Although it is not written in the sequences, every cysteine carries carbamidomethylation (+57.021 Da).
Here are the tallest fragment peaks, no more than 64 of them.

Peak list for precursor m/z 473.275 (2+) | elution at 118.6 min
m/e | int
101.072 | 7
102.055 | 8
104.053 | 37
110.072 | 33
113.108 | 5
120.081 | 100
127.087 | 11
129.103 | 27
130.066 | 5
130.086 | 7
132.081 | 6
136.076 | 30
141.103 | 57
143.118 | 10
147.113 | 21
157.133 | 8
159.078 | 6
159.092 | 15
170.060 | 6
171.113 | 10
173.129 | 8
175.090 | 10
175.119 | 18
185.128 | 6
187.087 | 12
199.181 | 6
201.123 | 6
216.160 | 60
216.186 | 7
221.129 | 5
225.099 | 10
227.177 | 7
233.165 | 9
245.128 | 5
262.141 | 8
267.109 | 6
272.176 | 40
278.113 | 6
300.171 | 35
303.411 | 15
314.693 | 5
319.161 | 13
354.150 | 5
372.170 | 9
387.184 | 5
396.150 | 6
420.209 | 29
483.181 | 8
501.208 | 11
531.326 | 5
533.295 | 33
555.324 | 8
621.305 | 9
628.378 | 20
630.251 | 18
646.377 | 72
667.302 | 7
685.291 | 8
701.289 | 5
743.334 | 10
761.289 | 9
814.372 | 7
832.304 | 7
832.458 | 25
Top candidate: IWILTGDK
Confidence in the match: firm, 99%
Chemical formula: C45H72N10O12
Monoisotopic mass: 944.5331 Da
Cleavages seen: 7 of 7
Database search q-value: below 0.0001
Measured neutral mass: 944.535 Da
Labelled peaks:
129.103,y1-18
130.086,y1-17
147.113,y1
159.092,W immonium
262.141,y2
272.176,a2
300.171,b2
319.161,y3
420.209,y4
533.295,y5
646.377,y6
832.458,y7

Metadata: Sample source (organism): Homo sapiens. Recorded for this sample: material: brain tissue; clinical group: idiopathic Parkinson's disease. For digestion, trypsin was used. Acquisition details: instrument Q Exactive HF, fragmentation HCD.